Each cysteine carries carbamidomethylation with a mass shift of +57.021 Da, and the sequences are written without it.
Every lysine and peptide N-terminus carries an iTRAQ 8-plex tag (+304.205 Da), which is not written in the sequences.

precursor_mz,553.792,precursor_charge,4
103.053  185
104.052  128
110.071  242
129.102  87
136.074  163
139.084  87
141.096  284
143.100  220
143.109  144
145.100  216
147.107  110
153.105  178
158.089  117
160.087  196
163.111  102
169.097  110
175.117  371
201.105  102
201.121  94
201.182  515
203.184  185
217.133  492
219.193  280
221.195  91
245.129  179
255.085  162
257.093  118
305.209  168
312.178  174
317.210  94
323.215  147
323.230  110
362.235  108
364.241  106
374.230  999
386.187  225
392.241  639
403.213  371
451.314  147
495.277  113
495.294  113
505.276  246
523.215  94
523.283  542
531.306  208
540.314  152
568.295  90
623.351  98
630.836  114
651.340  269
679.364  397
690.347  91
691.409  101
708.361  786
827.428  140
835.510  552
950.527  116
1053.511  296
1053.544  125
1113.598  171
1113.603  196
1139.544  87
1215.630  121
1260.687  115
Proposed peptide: SMQGFPFYDKPMR
Confidence in the match: 0.99
Other contenders: n/a
Mods: only the fixed ones | Molecular formula: C87[13C]14H154N24[15N]2O25S2 | Calculated monoisotopic mass: 2211.1430 Da | Matched intensity: 47% | Cleavages seen: 11 of 12 | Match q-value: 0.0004 | Species: Mus musculus | Precursor neutral mass: 2211.139 Da | Residues whose order the peaks leave open: P11-M12
Peak assignments: 104.052 is Imm-M | 136.074 is Imm-Y | 175.117 is y(1) | 217.133 is internal FP-CO | 245.129 is internal FP | 305.209 is intact tag | 386.187 is y(3)-NH3 | 392.241 is b(1) | 403.213 is y(3) | 495.294 is a(2) | 505.276 is b(2)-H2O | 523.215 is internal PFYD | 523.283 is b(2) | 623.351 is a(3) | 630.836 is y(7) 2+ | 651.340 is b(3) | 679.364 is y(8) 2+ | 690.347 is b(4)-H2O | 708.361 is b(4) | 835.510 is y(4) | 950.527 is y(5) | 1113.603 is y(6) | 1260.687 is y(7)

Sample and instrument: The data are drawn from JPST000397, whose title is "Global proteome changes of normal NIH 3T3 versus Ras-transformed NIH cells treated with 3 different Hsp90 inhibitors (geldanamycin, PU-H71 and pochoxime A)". This one is from Mus musculus. The sample: material: cultured fibroblast cells; time: 24 h treatment; medium: DMEM with 10% fetal bovine serum; mixed in run: normal NIH-3T3 and Ras-transformed NIH-3T3 cells treated with vehicle (DMSO), geldanamycin, PU-H71 or pochoxime A. Digest: trypsin. These spectra were measured on TripleTOF 5600.